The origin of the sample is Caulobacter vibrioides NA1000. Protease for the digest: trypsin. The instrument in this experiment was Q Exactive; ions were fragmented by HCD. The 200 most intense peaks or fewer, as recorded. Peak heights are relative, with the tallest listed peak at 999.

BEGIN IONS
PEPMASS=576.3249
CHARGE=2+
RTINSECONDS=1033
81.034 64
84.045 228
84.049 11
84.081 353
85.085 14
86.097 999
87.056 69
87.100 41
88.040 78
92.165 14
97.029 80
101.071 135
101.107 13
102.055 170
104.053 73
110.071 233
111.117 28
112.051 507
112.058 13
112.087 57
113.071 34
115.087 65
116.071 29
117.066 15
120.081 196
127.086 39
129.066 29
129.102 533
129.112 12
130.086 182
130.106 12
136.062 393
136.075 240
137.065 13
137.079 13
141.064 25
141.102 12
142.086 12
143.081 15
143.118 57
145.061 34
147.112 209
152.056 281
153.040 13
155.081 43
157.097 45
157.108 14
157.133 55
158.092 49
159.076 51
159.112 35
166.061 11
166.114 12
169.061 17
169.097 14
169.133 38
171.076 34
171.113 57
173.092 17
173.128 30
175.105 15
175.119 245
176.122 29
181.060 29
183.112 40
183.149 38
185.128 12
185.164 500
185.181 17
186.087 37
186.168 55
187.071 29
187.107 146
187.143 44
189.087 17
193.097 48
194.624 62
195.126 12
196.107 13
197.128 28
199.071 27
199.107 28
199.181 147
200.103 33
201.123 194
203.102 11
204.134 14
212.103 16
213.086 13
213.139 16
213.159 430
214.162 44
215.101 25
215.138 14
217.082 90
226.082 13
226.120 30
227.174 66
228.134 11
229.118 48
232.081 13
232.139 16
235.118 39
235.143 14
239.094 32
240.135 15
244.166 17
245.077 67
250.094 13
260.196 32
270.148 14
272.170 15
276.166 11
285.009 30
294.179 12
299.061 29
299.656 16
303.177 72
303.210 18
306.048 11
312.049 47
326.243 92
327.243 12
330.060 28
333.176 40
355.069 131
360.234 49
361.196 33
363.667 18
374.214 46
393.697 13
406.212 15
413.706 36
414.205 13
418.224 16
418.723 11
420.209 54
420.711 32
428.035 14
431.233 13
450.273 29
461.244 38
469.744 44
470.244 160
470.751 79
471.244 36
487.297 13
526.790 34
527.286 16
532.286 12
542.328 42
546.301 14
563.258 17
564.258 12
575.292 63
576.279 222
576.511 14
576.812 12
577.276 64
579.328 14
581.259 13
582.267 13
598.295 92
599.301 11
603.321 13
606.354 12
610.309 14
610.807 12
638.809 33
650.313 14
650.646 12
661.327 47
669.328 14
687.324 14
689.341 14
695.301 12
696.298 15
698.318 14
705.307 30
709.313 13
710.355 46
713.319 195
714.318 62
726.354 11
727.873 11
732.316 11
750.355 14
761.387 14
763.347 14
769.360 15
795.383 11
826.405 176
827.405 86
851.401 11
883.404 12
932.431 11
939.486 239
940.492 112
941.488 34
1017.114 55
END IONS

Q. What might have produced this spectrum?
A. VLLIDQHGEK
ID confidence: 0.99

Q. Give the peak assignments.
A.
- y1, 147.112
- y3, 333.176
- y5, 598.295
- y6, 713.319
- y7, 826.405
- y7^2, 413.706
- y8, 939.486
- y9^2, 526.790
- b2, 213.159
- b3, 326.243
- y1-H2O, 129.102
- y1-NH3, 130.086
- y6-H2O, 695.301
- y6-NH3, 696.298
- y8-H2O^2, 461.244
- a2, 185.164
- immonium E-H2O, 84.045
- immonium K-NH3, 84.081
- immonium L/I, 86.097
- immonium D, 88.040
- immonium Q, 101.071
- immonium K, 101.107
- immonium E, 102.055
- immonium H, 110.071
- immonium K-NH3 13C, 85.085
- immonium L/I 13C, 87.100
- y1-H2O 13C, 130.106
- a2 13C, 186.168
- b2 13C, 214.162
- b3 13C, 327.243
- y7^2 13C, 414.205
- y5 13C, 599.301
- y6 13C, 714.318
- y7 13C, 827.405
- y8 13C, 940.492
- y8 13C2, 941.488

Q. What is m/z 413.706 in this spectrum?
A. Ion y7^2 is the peak at m/z 413.706: the last 7 residues (IDQHGEK), charge 2+.

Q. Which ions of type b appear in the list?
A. b2 and b3.